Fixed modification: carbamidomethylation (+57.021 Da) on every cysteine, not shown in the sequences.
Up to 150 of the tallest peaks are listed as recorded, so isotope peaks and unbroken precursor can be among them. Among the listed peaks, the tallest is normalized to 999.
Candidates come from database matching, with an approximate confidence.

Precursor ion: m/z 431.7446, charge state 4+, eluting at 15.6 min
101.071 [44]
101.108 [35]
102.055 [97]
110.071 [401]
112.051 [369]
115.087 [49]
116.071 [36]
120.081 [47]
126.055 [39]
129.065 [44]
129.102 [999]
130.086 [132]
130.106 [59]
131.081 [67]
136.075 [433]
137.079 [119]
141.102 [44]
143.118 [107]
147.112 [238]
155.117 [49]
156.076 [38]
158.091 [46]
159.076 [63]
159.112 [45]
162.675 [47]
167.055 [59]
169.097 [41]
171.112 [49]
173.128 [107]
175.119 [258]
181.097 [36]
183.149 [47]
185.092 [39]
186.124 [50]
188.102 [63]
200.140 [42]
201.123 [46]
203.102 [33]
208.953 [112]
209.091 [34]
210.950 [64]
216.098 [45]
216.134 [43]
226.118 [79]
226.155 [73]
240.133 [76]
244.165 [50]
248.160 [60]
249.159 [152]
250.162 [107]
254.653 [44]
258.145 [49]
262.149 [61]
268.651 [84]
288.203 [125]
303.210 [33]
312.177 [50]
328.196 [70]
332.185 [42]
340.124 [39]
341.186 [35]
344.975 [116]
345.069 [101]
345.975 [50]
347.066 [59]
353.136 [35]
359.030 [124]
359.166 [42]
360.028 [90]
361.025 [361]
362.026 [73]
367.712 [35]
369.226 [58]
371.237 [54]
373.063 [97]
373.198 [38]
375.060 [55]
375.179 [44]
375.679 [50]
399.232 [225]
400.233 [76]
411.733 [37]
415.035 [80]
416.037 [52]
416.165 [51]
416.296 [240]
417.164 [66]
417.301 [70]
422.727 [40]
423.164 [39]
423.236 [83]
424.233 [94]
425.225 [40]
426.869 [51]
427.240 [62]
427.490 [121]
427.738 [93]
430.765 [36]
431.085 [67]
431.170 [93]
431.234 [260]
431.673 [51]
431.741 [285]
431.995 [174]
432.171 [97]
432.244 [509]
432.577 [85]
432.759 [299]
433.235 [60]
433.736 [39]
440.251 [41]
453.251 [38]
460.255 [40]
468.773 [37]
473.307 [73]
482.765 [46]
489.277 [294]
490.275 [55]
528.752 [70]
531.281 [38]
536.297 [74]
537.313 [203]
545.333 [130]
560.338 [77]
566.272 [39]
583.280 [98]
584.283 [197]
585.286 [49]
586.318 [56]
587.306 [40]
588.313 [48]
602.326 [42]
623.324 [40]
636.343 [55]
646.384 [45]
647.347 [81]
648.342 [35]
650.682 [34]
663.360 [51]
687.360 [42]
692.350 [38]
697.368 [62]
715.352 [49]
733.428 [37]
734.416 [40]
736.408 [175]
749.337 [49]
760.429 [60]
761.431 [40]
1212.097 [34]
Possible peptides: {"RLEHSKNVNTEKLR": "confident"}
Mods: none; Chemical formula: C72H126N26O23; Intensity explained: 23%; Species: Homo sapiens; Observed mass: 1722.949 Da; Residues whose order the peaks leave open: R1-E3, K6-V8
Peak assignments:
101.108	K immonium
102.055	E immonium
110.071	H immonium
158.091	y1-NH3
175.119	y1
200.140	y3-NH3++
216.134	y5+++
268.651	b4++
288.203	y2
332.185	y11++++
371.237	a3
399.232	b3
400.233	b3 isotope
416.296	y3
417.301	y3 isotope
424.233	b7-H2O++
427.240	precursor-H2O++++
427.490	precursor-NH3++++
427.738	precursor-NH3++++ isotope
431.741	precursor++++
431.995	precursor++++ isotope
482.765	b8++
531.281	b9-NH3++
536.297	b4
545.333	y4
586.318	y10-NH3++
623.324	b5
646.384	y5
663.360	y11++
760.429	y6
761.431	y6 isotope

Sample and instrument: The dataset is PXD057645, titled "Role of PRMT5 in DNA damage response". The sample comes from Homo sapiens. Recorded for this sample: treatment: untreated. The digest was prepared with trypsin. The instrument in this experiment was Orbitrap Exploris 240; ions were fragmented by HCD.